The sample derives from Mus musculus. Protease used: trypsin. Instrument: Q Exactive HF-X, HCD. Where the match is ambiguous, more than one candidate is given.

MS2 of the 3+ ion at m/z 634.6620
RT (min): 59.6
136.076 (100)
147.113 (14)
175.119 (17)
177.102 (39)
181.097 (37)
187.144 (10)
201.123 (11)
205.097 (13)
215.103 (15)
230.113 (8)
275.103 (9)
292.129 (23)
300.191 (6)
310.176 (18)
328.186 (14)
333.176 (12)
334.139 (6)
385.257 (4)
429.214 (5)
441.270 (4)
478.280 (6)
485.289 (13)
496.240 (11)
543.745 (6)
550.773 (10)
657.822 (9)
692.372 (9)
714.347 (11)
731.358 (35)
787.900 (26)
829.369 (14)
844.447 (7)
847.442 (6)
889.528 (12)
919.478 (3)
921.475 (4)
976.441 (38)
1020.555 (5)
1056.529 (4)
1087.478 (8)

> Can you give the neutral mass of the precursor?
Evaluating 3 × (m/z − 1.00728) gives 1900.964 Da.

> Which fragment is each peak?
y1 +R (175.12), y4 +PGR (485.29), y7++ +NEE (429.21), y9++ +KD (550.77), y11++ +VD (657.82), y12++ +F (731.36), y13++ +I (787.90), y14++ +L (844.45), b2 +[Acetyl]-AT (215.10), b3 +L (328.19), b4 +I (441.27), b3-H2O (310.18), a3 (300.19)

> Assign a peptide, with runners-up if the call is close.
[Acetyl]-ATLIFVDKDNEEPGRR [99%]
Apparently also in the isolation window: YQFDAFYGEK (2+, m/z 634.28): y1 (147.11), b2 (292.13), y3 (333.18), y4 (496.24), y6 (714.35), y7 (829.37), y8 (976.44)